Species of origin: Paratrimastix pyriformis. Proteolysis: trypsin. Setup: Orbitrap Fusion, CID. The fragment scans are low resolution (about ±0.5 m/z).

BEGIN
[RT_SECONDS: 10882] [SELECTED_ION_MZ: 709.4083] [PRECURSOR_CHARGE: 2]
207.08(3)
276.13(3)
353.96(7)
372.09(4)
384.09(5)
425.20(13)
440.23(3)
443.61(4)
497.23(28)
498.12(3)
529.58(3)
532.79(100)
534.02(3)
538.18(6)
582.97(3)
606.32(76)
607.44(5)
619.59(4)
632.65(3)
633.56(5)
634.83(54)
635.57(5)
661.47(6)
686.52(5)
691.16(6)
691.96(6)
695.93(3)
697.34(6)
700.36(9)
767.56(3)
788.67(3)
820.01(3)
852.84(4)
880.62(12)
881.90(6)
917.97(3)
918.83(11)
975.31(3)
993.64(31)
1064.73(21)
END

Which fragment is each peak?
{"207.08": "y2", "372.09": "b2", "425.20": "y4", "538.18": "y5", "700.36": "p-H2O++", "767.56": "b7", "880.62": "b8", "918.83": "y9", "993.64": "b9", "1064.73": "b10"}

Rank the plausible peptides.
[+229.1629]-AAAGPLGLIAFGM (secure)